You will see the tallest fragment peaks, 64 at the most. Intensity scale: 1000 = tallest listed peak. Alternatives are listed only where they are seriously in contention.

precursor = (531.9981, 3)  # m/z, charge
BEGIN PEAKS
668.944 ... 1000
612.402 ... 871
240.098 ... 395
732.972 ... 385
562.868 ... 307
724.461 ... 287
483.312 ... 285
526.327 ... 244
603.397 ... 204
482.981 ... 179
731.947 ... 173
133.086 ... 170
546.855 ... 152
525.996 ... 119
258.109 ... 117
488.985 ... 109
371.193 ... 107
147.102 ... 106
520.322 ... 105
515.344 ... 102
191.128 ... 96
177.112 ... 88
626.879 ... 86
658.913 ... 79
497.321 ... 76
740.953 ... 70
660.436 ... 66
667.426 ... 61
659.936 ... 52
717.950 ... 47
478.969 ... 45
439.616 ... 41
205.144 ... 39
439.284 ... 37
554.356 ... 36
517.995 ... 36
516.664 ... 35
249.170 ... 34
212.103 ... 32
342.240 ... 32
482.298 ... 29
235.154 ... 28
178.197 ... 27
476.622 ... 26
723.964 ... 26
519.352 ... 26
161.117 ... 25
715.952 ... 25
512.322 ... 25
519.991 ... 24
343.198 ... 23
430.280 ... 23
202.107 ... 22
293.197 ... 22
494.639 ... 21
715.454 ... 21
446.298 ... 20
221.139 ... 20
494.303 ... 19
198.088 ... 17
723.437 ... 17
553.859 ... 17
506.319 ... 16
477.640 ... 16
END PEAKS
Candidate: [+42.0106]-SQLVSAARRLKPLL
Estimated confidence: 99%
Also possible: n/a
Formula: C71H128N22O19 | Precursor error: -0.1 ppm | Bonds covered: 7 of 13 | Source protein: Protein groES (LOC112290075, A9T2E1) | Organism: Physcomitrium patens | Precursor neutral mass: 1592.972 Da | Order taken from the database: A6-K11, P12-L13
Fragment ions: 342.240 -> y(3); 519.352 -> y(9)++; 562.868 -> y(10)++; 612.402 -> y(11)++; 668.944 -> y(12)++; 446.298 -> y(12)+++; 732.972 -> y(13)++; 488.985 -> y(13)+++; 258.109 -> b(2); 371.193 -> b(3); 626.879 -> b(11)++; 731.947 -> b(13)++; 553.859 -> y(10)-H2O++; 554.356 -> y(10)-NH3++; 603.397 -> y(11)-H2O++; 659.936 -> y(12)-H2O++; 660.436 -> y(12)-NH3++; 723.964 -> y(13)-H2O++; 724.461 -> y(13)-NH3++; 240.098 -> b(2)-H2O; 723.437 -> b(13)-NH3++; 343.198 -> a(3); 525.996 -> prec-H2O+++; 526.327 -> prec-NH3+++

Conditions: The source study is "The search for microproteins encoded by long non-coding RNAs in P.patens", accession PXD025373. The origin of the sample is Physcomitrium patens. Recorded for this sample: material: gametophore; extract: endogenous peptides. The peptides under study were measured in the absence of a protease digestion step. The instrument in this experiment was Q Exactive HF; ions were fragmented by HCD.